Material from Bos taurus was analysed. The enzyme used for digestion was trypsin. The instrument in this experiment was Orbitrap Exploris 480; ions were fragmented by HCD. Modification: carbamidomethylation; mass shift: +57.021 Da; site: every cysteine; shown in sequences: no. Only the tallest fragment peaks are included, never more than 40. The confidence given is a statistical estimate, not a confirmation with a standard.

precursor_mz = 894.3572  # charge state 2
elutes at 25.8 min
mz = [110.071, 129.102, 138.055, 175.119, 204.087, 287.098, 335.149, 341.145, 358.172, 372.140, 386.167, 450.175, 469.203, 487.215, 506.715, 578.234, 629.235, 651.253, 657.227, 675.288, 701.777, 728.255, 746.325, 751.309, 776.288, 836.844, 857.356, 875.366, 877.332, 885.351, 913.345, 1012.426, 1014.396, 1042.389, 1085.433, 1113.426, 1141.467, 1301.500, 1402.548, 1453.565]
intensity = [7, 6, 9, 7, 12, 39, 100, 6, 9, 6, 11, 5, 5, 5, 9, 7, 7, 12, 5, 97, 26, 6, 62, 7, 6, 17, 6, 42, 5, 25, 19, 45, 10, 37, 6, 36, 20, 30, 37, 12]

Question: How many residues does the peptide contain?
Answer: It contains 16 residues.

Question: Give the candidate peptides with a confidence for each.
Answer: DGNVTCEHEAPGADCR (99%)

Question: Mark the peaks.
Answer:
335.149,y2
675.288,y6
746.325,y7
1012.426,y9
875.366,y8
287.098,b3
1402.548,y12
1042.389,b9
1113.426,b10
1301.500,y11
701.777,y12++
885.351,p-H2O++
1141.467,y10
913.345,b8
836.844,y15++
1453.565,b14
651.253,y11++
386.167,b4
1014.396,a9
506.715,y9++
358.172,a4
175.119,y1
751.309,y13++
578.234,y5
629.235,b6-H2O
110.071,imm H
857.356,y8-H2O
1085.433,a10
776.288,b7
341.145,internal PGAD
487.215,b5
450.175,y3
469.203,b5-H2O

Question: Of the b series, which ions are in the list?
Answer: b3, b4, b5, b7, b8, b9, b10 and b14.

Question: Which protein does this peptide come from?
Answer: Fascin (FSCN1, Q3MHK9), residues 75 to 90.

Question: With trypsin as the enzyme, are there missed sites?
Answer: Missed sites: 0.